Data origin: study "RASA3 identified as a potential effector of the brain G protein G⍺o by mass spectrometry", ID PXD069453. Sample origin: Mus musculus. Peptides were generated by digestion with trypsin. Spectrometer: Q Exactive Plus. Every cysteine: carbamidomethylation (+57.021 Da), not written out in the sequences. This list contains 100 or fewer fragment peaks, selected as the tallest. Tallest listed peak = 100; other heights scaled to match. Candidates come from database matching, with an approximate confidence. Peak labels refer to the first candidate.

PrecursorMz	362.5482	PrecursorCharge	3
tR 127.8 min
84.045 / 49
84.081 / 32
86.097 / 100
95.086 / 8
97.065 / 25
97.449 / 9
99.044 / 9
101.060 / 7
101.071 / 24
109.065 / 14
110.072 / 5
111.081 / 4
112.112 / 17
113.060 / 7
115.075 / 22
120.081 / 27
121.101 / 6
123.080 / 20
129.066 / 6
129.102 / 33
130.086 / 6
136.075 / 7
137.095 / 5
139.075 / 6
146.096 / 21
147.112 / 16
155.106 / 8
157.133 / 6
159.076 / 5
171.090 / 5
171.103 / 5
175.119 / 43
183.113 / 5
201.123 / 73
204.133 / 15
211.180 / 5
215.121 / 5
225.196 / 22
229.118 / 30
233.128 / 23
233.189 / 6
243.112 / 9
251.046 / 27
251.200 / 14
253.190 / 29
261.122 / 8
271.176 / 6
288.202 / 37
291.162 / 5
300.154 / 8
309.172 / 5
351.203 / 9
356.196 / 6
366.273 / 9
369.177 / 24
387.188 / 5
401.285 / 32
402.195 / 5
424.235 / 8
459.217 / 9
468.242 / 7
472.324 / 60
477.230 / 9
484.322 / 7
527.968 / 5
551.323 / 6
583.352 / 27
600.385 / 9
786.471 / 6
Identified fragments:
175.119,y_1
288.202,y_2
401.285,y_3
472.324,y_4
600.385,y_5
786.471,y_7
229.118,b_2
300.154,b_3
387.188,b_4
271.176,y_2-NH3
583.352,y_5-NH3
369.177,b_4-H2O
468.242,b_5-H2O
201.123,a_2
159.076,internal AS
84.045,Imm-Q-NH3
86.097,Imm-L/I
101.071,Imm-Q
Call: DLASVQALLR
Confidence in the match: very strong
Calculated monoisotopic mass: 1084.6241 Da | Mass error: -1.2 ppm | Explained intensity: 48% | Bonds covered: 8 of 9 | Source protein: Spectrin alpha chain, non-erythrocytic 1 (Sptan1, P16546) | Residues: 286-295 | Species: Mus musculus | Measured neutral mass: 1084.623 Da | Order taken from the database: D1-L2